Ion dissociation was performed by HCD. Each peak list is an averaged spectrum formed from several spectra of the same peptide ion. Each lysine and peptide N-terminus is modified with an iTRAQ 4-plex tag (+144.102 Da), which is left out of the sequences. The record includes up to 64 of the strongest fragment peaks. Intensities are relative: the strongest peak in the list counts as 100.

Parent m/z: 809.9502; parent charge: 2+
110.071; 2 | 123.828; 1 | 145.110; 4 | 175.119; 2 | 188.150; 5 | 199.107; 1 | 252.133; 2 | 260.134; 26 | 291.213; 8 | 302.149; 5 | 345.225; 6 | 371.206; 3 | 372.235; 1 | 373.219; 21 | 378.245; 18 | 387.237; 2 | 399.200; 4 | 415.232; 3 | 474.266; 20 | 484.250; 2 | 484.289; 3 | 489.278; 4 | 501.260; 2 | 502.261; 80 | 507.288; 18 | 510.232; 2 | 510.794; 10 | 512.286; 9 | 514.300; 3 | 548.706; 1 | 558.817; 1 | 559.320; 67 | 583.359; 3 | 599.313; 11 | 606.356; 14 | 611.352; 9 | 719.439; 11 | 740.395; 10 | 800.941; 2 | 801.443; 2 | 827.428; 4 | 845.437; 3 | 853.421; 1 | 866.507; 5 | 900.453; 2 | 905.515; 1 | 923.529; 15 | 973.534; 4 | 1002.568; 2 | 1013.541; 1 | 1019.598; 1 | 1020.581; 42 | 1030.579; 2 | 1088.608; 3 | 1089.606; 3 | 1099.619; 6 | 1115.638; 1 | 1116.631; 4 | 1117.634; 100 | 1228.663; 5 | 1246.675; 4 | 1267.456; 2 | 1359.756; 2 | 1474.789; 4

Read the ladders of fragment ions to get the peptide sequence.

The 2+ precursor ion, m/z 809.9502, has neutral mass 1617.886 Da.

y series (read from the C-terminus; start 19.018, water plus a proton):
y1 291.213: +272.195 = K(+144.10)
y2 378.245: +87.032 = S
y3 507.288: +129.043 = E
y4 606.356: +99.068 = V
y5 719.439: +113.083 = L/I
y6 866.507: +147.068 = F
y7 923.529: +57.022 = G
y8 1020.581: +97.052 = P
y9 1117.634: +97.053 = P
y10 1246.675: +129.041 = E
y11 1359.756: +113.081 = L/I
Mass difference, last y ion to MH+: 259.14 = D with the terminal +144.10

The b-ion series, read from the N-terminus, with a start of 1.007 (one proton):
b1 260.134: +259.127 = D with the terminal +144.10
b2 373.219: +113.085 = L/I
b3 502.261: +129.042 = E
b4 599.313: +97.052 = P
b? 900.453: +301.140 = a stretch of undetermined residues
b? 1013.541: +113.088 = L/I

Peptide matched to the spectrum: DLEPPGFLVESK, computed mass 1617.886 Da. These steps cannot tell L from I.

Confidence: very strong
Annotation:
- 291.213: y1
- 378.245: y2
- 507.288: y3
- 606.356: y4
- 719.439: y5
- 866.507: y6
- 923.529: y7
- 1020.581: y8
- 510.794: y8++
- 1117.634: y9
- 559.320: y9++
- 1246.675: y10
- 1359.756: y11
- 260.134: b1
- 373.219: b2
- 502.261: b3
- 599.313: b4
- 900.453: b7
- 1013.541: b8
- 489.278: y3-H2O
- 905.515: y7-H2O
- 1002.568: y8-H2O
- 1099.619: y9-H2O
- 1228.663: y10-H2O
- 484.250: b3-H2O
- 345.225: a2
- 474.266: a3
- 800.941: prec-H2O++
- 252.133: internal-PPG
- 302.149: internal-PGF
- 399.200: internal-PPGF
- 415.232: internal-PGFL
- 512.286: internal-PPGFL
- 514.300: internal-PGFLV
- 611.352: internal-PPGFLV
- 145.110: whole tag
- 801.443: prec-H2O++ 13C